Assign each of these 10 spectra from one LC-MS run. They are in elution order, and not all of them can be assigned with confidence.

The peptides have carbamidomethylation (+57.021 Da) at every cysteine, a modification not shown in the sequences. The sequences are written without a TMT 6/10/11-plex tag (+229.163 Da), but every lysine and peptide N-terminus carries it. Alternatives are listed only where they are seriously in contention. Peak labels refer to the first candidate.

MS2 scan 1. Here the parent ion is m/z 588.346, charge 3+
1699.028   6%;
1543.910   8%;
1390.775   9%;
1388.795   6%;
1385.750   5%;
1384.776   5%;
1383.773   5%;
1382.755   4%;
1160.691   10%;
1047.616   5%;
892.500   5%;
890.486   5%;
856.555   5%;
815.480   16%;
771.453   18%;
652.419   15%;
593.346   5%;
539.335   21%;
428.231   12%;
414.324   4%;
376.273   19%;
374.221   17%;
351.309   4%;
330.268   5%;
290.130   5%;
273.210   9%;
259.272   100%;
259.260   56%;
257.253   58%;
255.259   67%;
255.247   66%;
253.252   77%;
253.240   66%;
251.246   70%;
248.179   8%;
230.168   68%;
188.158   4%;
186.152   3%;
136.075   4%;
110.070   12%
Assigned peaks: 230.168 intact tag, 539.335 y(2), 376.273 y(1), 815.480 y(4), 652.419 y(3), 428.231 b(2)-CH4SO, 136.075 Y immonium
Ranked matches:
1. M[Oxidation]DKVYLYK (confidence 90%)
Elemental formula: C74[13C]12H138N13[15N]3O20S
Backbone bonds with an ion: 4 of 7
Source protein: Vitellogenin (MGAL_10B083961, A0A8B6F3S5)

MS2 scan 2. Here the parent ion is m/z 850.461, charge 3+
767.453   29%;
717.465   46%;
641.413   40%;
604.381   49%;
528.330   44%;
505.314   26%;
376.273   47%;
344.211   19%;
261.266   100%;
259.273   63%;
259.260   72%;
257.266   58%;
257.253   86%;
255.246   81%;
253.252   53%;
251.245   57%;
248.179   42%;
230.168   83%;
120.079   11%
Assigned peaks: 230.168 intact tag, 604.381 y(3), 376.273 y(1), 717.465 y(4), 528.330 b(3), 641.413 b(4), 767.453 b(6)-H2O, 505.314 y(2), 344.211 b(1)
Ranked matches:
1. NIALGSACIGGGQGM[Oxidation]TVIVEK (confidence 90%)
Elemental formula: C103[13C]8H191N27[15N]2O34S2
Backbone bonds with an ion: 7 of 20
Source protein: Acetyl-CoA acyltransferase 2 (MGAL_10B026867, A0A8B6EIG3)

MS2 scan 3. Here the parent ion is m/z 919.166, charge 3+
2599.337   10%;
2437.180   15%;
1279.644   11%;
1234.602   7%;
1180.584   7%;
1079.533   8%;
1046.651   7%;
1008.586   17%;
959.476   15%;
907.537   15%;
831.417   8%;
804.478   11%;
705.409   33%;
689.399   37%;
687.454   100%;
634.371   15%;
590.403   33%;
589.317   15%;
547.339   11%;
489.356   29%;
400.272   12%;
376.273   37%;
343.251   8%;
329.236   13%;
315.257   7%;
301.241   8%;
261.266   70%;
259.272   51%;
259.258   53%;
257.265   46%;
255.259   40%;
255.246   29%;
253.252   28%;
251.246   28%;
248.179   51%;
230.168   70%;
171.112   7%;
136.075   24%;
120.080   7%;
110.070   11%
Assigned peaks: 230.168 intact tag, 376.273 y(1), 689.399 y(4), 589.317 b(3), 959.476 b(6), 343.251 b(1), 831.417 b(5), 315.257 a(1), 1234.602 b(8), 1046.651 y(5), 120.080 F immonium
Ranked matches:
1. LMDNQQFQFGSALKPESK (confidence 90%)
Elemental formula: C115[13C]12H202N27[15N]3O35S
Backbone bonds with an ion: 8 of 17
Source protein: Alkylglycerone-phosphate synthase (MGAL_10B028680, A0A8B6D7H3)

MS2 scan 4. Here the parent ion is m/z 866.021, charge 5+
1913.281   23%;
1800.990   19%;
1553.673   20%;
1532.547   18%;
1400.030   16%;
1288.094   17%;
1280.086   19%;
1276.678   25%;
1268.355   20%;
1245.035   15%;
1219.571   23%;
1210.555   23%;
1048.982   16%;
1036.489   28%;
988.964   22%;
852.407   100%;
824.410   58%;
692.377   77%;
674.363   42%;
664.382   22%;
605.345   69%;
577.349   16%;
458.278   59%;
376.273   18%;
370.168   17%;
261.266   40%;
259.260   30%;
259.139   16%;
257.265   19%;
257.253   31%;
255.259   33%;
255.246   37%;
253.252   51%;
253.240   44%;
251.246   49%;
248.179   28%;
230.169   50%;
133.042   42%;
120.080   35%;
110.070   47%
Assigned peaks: 852.407 b(5), 692.377 b(4), 605.345 b(3), 458.278 b(2), 824.410 a(5), 230.169 intact tag, 110.070 H immonium, 133.042 C(cam) immonium, 674.363 b(4)-H2O, 120.080 F immonium, 1036.489 b(7), 1210.555 y(17)-NH3++, 988.964 y(13)++, 664.382 a(4), 370.168 int(PSGQ), 577.349 a(3), 1048.982 y(14)-NH3++
Ranked matches:
1. IDFSCPSGQAISFIHSVHHDYYEDRKWSLGCR (confidence 60%)

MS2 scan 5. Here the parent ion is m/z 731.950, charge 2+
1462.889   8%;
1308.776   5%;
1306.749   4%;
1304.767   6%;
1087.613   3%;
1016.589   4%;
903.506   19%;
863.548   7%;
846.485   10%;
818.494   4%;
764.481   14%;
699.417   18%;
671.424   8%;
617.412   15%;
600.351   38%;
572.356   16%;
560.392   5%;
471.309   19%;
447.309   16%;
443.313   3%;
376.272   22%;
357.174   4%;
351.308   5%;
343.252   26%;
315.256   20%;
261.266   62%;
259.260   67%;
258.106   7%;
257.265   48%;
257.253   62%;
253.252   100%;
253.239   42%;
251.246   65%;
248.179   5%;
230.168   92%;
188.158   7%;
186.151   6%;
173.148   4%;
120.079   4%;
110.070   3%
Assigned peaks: 230.168 intact tag, 600.351 b(3), 343.252 b(1), 376.272 y(1), 315.256 a(1), 471.309 b(2), 903.506 b(6), 699.417 b(4), 572.356 a(3), 447.309 y(2), 617.412 y(4), 764.481 y(5), 846.485 b(5), 671.424 a(4), 1462.889 parent, 863.548 y(6), 560.392 y(3), 120.079 F immonium, 1016.589 b(7), 357.174 int(QEV), 818.494 a(5), 443.313 a(2)
Ranked matches:
1. LQEVFGIAK (confidence 99%)
Elemental formula: C63[13C]8H117N13[15N]2O17
Backbone bonds with an ion: 8 of 8
Source protein: Receptor expression-enhancing protein (MGAL_10B019678, A0A8B6C249)

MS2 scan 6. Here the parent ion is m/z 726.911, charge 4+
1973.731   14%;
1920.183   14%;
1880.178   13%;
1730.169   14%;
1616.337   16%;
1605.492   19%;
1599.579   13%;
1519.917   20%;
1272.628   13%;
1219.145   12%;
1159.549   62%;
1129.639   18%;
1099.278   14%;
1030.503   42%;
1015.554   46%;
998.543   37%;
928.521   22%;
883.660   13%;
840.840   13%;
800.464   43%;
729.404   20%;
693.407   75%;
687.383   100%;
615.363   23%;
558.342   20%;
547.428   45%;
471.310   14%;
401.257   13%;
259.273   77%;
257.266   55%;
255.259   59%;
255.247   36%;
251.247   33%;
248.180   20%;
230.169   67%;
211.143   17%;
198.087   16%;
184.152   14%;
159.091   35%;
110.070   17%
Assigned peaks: 693.407 y(4), 230.169 intact tag, 1159.549 b(8), 1030.503 b(7), 159.091 W immonium, 615.363 b(4), 729.404 b(5), 1519.917 y(10), 1272.628 b(9)
Ranked matches:
1. LGSQNWDEILPSTALKPGYK (confidence 90%)
Elemental formula: C125[13C]12H217N28[15N]3O37
Backbone bonds with an ion: 7 of 19
Source protein: Allantoate amidinohydrolase (MGAL_10B013407, A0A8B6HRT0)

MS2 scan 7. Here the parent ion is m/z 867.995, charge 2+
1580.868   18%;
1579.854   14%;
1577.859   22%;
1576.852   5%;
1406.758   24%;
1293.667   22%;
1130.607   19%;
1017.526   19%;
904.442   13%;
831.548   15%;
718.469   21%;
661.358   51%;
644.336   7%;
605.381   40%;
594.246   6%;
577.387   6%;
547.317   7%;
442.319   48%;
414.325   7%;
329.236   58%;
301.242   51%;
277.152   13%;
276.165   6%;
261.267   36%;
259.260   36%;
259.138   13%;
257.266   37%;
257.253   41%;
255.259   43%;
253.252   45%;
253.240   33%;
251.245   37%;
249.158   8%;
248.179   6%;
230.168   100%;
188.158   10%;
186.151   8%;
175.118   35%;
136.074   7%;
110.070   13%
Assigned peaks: 230.168 intact tag, 329.236 b(1), 661.358 y(6), 301.242 a(1), 442.319 b(2), 605.381 b(3), 175.118 y(1), 1406.758 y(13), 1293.667 y(12), 718.469 b(4), 1130.607 y(11), 1017.526 y(10), 831.548 b(5), 277.152 int(LY), 904.442 y(9), 259.138 y(2)-NH3, 249.158 int(LY-CO), 547.317 y(5), 136.074 Y immonium, 414.325 a(2), 644.336 y(6)-NH3, 577.387 a(3), 276.165 y(2)
Ranked matches:
1. VLYLLGADNGTITR (confidence 99%)
Elemental formula: C75[13C]4H132N19[15N]O23
Backbone bonds with an ion: 9 of 13
Source protein: NADH-ubiquinone oxidoreductase 75 kDa subunit, mitochondrial (MGAL_10B061494, A0A8B6H6W6)

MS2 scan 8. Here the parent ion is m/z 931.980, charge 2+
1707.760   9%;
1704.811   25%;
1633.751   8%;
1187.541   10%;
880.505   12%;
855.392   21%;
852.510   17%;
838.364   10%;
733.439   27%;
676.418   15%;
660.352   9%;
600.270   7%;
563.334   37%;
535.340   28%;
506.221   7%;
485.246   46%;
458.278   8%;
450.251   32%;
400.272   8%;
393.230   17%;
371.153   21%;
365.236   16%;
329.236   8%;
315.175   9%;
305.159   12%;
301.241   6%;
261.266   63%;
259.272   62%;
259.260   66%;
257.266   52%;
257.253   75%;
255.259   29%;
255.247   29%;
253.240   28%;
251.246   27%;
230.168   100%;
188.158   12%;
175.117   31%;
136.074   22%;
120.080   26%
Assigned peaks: 230.168 intact tag, 485.246 y(3), 563.334 b(3), 450.251 b(2), 175.117 y(1), 535.340 a(3), 733.439 b(5), 120.080 F immonium, 136.074 Y immonium, 855.392 y(7), 371.153 int(PGTD), 852.510 a(6), 393.230 b(1), 365.236 a(1), 676.418 b(4), 305.159 y(2)-NH3, 880.505 b(6), 838.364 y(7)-NH3, 1187.541 y(10), 600.270 y(4)
Ranked matches:
1. YGLIGFQPGTDYFR (confidence 99%)
Elemental formula: C86[13C]4H128N19[15N]O23
Backbone bonds with an ion: 10 of 13
Source protein: Protocadherin Fat 4 (MGAL_10B040811, A0A8B6CNR6)

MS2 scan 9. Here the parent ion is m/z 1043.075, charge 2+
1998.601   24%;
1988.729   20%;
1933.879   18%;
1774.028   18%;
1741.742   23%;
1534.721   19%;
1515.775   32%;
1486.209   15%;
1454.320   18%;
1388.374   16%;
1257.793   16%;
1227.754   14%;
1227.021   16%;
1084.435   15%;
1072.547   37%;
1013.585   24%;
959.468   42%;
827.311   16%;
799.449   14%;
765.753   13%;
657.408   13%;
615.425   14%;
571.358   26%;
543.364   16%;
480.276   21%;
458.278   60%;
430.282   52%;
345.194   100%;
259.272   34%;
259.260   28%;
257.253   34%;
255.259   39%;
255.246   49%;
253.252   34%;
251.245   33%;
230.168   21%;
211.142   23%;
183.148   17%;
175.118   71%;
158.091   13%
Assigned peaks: 345.194 b(1), 175.118 y(1), 458.278 b(2), 430.282 a(2), 959.468 b(6), 1072.547 b(7), 571.358 b(3), 1013.585 y(9), 211.142 int(LP), 230.168 intact tag, 183.148 int(LP-CO), 543.364 a(3), 799.449 b(5), 158.091 y(1)-NH3
Ranked matches:
1. DLINNCLPILSSILDR (confidence 90%)
Elemental formula: C88[13C]4H158N23[15N]O28S
Backbone bonds with an ion: 7 of 15
Source protein: Histone deacetylase 6 (MGAL_10B077055, A0A8B6HMY5)

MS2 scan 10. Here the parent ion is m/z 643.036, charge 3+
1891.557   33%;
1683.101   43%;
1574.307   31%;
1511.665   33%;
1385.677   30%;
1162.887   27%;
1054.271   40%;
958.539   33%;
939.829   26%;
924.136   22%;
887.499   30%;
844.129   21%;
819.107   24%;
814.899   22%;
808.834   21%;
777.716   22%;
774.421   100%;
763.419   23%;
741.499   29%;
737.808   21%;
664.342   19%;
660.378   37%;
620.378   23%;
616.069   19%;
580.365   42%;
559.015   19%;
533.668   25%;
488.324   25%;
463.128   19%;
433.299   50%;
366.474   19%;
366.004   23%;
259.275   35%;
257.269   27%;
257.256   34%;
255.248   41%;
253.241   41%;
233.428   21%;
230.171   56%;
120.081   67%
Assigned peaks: 774.421 b(5), 120.081 F immonium, 230.171 intact tag, 433.299 y(2), 580.365 y(3), 660.378 b(4), 958.539 b(7), 887.499 b(6)
Ranked matches:
1. STLENLAFELFGK (confidence 90%)
Elemental formula: C84[13C]8H145N17[15N]2O25
Backbone bonds with an ion: 6 of 12
Source protein: Phenylalanine--tRNA ligase, mitochondrial (MGAL_10B065976, A0A8B6D5H8)

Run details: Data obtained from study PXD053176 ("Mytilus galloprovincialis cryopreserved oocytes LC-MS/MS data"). The sample derives from Mytilus galloprovincialis. Sample details: material: oocytes; multiplexed conditions: seawater control, DMSO 1.5 M, ethylene glycol 1.5 M, each cryoprotectant with flash freezing or monitored slow freezing; fraction: 7. The digest was prepared with trypsin. MS/MS acquired on LTQ Orbitrap Elite.